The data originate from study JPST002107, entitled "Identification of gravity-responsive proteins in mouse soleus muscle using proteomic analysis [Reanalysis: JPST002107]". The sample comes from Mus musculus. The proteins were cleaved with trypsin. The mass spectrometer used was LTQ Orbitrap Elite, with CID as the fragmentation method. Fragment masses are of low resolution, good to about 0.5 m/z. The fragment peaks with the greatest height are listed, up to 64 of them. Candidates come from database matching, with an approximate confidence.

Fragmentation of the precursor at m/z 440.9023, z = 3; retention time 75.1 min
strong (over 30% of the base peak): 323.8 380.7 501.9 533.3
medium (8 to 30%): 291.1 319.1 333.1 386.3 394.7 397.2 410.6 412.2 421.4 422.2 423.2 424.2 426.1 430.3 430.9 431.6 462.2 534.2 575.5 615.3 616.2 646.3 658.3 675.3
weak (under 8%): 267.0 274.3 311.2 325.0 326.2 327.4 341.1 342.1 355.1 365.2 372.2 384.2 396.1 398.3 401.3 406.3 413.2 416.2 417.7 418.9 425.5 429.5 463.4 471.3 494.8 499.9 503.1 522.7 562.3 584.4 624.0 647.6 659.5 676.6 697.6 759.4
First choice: [Carbamidomethyl]-NFDKILAEWK - fair
Assignments: [(291.1, "a2"), (319.1, "b2"), (323.8, "y5^2"), (333.1, "y2"), (380.7, "y6^2"), (394.7, "b6^2"), (421.4, "b7-H2O^2"), (430.3, "b7^2"), (462.2, "y3"), (463.4, "y3 M+1"), (494.8, "b8^2"), (501.9, "y8^2"), (533.3, "y4"), (534.2, "y4 M+1"), (562.3, "b4"), (575.5, "y9^2"), (646.3, "y5"), (675.3, "b5"), (759.4, "y6")]